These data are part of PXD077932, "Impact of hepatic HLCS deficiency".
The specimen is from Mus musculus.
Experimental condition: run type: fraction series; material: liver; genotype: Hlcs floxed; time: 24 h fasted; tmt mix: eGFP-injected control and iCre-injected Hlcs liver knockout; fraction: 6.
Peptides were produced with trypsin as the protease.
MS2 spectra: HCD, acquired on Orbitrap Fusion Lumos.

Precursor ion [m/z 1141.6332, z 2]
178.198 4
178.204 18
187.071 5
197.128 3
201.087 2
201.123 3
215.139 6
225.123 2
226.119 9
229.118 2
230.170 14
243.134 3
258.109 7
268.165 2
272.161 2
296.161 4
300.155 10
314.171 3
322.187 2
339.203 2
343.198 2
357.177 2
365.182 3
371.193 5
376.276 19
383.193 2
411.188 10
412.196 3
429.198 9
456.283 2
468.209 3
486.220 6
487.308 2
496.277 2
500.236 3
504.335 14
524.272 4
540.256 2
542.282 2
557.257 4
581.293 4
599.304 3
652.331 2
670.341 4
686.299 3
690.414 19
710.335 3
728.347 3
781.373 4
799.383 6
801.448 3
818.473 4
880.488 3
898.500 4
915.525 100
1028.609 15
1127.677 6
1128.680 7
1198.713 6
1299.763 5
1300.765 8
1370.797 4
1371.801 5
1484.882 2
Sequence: EIADLGEALATAVIPQWQK[TMT6plex]
How sure: very strong
Chemical formula: C101[13C]4H169N24[15N]O31 | Calculated monoisotopic mass: 2281.2521 Da | Precursor mass error: -0.1 ppm | Backbone bonds with an ion: 17 of 18 | Protein match: Alanine--tRNA ligase, cytoplasmic (Aars1, Q8BGQ7) | Species: Mus musculus | Order taken from the database: E1-I2
Interpreted peaks: y5 = 915.525 | y3 = 690.414 | y1 = 376.276 | y6 = 1028.609 | cleaved tag = 230.170 | y2 = 504.335 | internal IAD = 300.155 | b4-H2O = 411.188 | internal PQ = 226.119 | b4 = 429.198 | y9 13C = 1300.765 | y7 13C = 1128.680 | internal GEA = 258.109 | a2 = 215.139 | b8 = 799.383 | y7 = 1127.677 | y8 = 1198.713 | y9 = 1299.763 | internal LGEA = 371.193 | internal AD = 187.071 | y10 13C = 1371.801 | y4 = 818.473 | b6-H2O = 581.293 | y5-NH3 = 898.500 | b8-H2O = 781.373 | y10 = 1370.797 | b5-H2O = 524.272 | b3-H2O = 296.161 | b2 = 243.134 | internal PQW = 412.196 | b7 = 728.347 | internal DL-CO = 201.123 | b6 = 599.304 | b3 = 314.171 | b7-H2O = 710.335 | y4-NH3 = 801.448 | internal ATAV = 343.198 | internal TAV = 272.161 | internal EA = 201.087 | b2-H2O = 225.123 | b5 = 542.282 | internal ADLG = 357.177 | internal DL = 229.118 | internal IPQ = 339.203 | internal PQWQ = 540.256 | y2-NH3 = 487.308